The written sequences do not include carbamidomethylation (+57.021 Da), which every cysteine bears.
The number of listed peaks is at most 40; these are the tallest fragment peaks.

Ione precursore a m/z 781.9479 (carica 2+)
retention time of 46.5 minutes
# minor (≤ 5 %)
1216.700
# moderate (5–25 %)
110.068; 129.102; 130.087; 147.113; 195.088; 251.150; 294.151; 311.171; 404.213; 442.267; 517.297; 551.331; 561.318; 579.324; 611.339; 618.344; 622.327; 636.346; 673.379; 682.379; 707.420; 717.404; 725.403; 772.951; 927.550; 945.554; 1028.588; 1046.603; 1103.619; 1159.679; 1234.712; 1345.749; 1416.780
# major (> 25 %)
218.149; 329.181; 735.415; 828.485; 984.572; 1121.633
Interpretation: LSQLHGVPITLGEAK
Probability correct: 0.99
Mods: none
Mass error: -1.0 ppm
Backbone bonds with an ion: 12 of 14
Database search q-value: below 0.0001
From protein: C3H1-type domain-containing protein (SMACR_02479, A0A8S8ZN03)
Location: 331-345
Organism: Sordaria macrospora
Measured neutral mass: 1561.881 Da
Fragment assignments:
- y1-H2O, 129.102
- y1-NH3, 130.087
- y1, 147.113
- internal-HG, 195.088
- y2, 218.149
- internal-LH, 251.150
- b3-H2O, 311.171
- b3, 329.181
- y4, 404.213
- b4, 442.267
- y5, 517.297
- a5, 551.331
- y11(2+), 561.318
- b5, 579.324
- internal-PITLGE, 611.339
- y6, 618.344
- b6, 636.346
- b13(2+), 673.379
- a7, 707.420
- b7-H2O, 717.404
- y14(2+), 725.403
- b7, 735.415
- prec-H2O(2+), 772.951
- y8, 828.485
- y9, 927.550
- b9, 945.554
- y10, 984.572
- b10-H2O, 1028.588
- b10, 1046.603
- y11-H2O, 1103.619
- y11, 1121.633
- b11, 1159.679
- b12, 1216.700
- y12, 1234.712
- b13, 1345.749
- b14, 1416.780

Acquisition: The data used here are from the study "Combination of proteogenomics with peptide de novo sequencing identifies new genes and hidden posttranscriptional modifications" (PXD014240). The sample was taken from Sordaria macrospora. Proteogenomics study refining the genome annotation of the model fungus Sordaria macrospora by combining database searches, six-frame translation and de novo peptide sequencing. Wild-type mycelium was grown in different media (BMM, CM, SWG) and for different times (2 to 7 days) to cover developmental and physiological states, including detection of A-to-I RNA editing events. Digestion protease: trypsin.